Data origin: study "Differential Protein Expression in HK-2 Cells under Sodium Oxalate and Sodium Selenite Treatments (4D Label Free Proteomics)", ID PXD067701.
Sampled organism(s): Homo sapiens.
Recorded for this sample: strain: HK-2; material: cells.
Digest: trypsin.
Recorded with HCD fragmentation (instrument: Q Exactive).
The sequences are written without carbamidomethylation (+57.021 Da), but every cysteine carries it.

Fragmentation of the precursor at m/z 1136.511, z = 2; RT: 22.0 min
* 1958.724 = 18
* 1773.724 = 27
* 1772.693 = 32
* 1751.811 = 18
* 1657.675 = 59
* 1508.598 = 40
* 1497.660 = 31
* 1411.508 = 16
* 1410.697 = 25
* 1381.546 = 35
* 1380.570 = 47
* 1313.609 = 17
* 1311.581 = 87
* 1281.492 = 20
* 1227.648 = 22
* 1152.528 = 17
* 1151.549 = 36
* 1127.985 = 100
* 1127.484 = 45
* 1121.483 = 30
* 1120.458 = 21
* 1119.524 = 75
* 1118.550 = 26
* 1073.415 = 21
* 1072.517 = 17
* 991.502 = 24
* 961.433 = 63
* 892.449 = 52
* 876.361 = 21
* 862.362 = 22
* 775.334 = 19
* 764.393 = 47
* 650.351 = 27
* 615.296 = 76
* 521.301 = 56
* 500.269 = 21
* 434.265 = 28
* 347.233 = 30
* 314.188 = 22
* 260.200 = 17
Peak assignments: y(2) at 260.200; b(3) at 314.188; y(3) at 347.233; y(4) at 434.265; b(4) at 500.269; y(5) at 521.301; b(5) at 615.296; y(6) at 650.351; y(7) at 764.393; b(6) at 775.334; b(7) at 862.362; b(14)^2 at 876.361; y(8) at 892.449; b(8) at 961.433; y(9) at 991.502; b(9) at 1121.483; p-18^2 at 1127.484; p-17^2 at 1127.985; y(10) at 1151.549; b(10) at 1281.492; y(11) at 1311.581; b(11) at 1380.570; y(13) at 1497.660
Rank 1: KGQWDCSVCCVQNESSSLK [near certain]
Formula: C91H146N28O34S3 | Calculated mass: 2270.9718 Da | Explained intensity: 65% | Bonds covered: 15 of 18 | From protein: E3 SUMO-protein ligase RanBP2 (RANBP2, P49792) | Taxon: Homo sapiens | Residues whose order the peaks leave open: K1-Q3, L18-K19